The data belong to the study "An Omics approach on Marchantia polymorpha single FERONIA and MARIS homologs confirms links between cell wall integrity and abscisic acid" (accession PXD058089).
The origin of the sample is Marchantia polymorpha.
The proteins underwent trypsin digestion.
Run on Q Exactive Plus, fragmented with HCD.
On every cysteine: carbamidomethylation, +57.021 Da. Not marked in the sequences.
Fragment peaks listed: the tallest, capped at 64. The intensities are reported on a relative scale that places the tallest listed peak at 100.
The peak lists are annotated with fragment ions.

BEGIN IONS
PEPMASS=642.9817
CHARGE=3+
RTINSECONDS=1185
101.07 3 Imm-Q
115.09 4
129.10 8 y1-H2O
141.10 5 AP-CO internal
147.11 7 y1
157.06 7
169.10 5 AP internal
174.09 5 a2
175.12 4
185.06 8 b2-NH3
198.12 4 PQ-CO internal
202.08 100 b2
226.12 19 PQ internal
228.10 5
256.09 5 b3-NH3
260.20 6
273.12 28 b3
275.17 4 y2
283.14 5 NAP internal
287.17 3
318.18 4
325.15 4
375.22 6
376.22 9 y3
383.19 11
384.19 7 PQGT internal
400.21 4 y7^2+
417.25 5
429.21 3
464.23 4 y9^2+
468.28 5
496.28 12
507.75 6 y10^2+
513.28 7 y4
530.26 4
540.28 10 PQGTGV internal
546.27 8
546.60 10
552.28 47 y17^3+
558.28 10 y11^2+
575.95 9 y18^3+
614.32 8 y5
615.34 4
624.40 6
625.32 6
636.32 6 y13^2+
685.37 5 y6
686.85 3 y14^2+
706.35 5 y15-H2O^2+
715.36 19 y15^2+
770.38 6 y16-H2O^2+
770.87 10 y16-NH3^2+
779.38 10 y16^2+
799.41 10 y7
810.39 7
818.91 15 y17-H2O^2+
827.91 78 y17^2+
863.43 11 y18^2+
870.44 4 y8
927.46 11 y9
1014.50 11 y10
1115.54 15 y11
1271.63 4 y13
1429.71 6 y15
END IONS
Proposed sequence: SNAPQGTGVTSGANATHTQK (high)
Formula: C77H127N27O31; Theoretical neutral mass: 1925.9191 Da; Mass error: +2.1 ppm; Intensity explained: 81%; Bonds covered: 17 of 19; Neutral mass: 1925.923 Da; Order not fixed by the main ion series: S1-N2, G8-V9